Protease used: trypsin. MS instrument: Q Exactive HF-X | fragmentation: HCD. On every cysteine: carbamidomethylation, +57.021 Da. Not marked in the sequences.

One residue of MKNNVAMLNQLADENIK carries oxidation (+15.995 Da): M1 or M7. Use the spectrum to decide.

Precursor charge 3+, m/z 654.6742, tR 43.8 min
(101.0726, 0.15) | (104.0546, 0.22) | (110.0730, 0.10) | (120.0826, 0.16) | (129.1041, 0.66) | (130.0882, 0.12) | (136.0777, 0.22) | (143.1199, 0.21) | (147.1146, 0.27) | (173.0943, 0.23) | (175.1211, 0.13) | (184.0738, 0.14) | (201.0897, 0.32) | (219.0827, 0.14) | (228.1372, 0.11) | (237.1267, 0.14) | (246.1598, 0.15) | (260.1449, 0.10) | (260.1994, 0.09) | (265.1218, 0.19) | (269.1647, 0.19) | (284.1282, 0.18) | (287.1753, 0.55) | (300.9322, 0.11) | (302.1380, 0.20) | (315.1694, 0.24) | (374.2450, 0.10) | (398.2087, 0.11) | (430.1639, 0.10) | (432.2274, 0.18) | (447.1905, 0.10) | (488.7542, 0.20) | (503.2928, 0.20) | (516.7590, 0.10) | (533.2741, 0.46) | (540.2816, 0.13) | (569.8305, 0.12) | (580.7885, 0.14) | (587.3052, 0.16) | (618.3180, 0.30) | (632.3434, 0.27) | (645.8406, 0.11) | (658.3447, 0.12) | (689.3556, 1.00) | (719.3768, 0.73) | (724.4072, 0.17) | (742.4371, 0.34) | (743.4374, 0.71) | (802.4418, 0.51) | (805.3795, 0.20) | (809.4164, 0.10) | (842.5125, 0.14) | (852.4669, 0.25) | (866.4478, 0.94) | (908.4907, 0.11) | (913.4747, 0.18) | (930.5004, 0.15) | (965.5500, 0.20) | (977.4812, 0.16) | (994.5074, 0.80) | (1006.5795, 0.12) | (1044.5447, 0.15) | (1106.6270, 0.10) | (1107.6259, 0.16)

M7 is the site: MKNNVAM(+15.99)LNQLADENIK. b(2) at 260.1449, b(5) at 587.3052 and b(6) at 658.3447 will fit M7 but will not fit M1.

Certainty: very strong
Identified fragments: immonium Q (101.0726) | immonium M (104.0546) | y(1)-H2O (129.1041) | y(1)-NH3 (130.0882) | y(1) (147.1146) | b(2) (260.1449) | y(2) (260.1994) | y(3) (374.2450) | int(ADEN) (430.1639) | y(4) (503.2928) | b(9)²⁺ (516.7590) | b(10)²⁺ (580.7885) | b(5) (587.3052) | y(5) (618.3180) | b(6) (658.3447) | y(6) (689.3556) | y(7) (802.4418) | b(7) (805.3795) | y(8)-NH3 (913.4747) | y(8) (930.5004) | y(9) (1044.5447)
Probable co-eluting peptide: GSGIQFSVTGEAR (2+, m/z 654.84): y(1) (175.1211) | y(2) (246.1598) | b(4) (315.1694) | y(4) (432.2274) | y(5) (533.2741) | y(6) (632.3434) | y(7) (719.3768) | y(8) (866.4478) | y(9) (994.5074)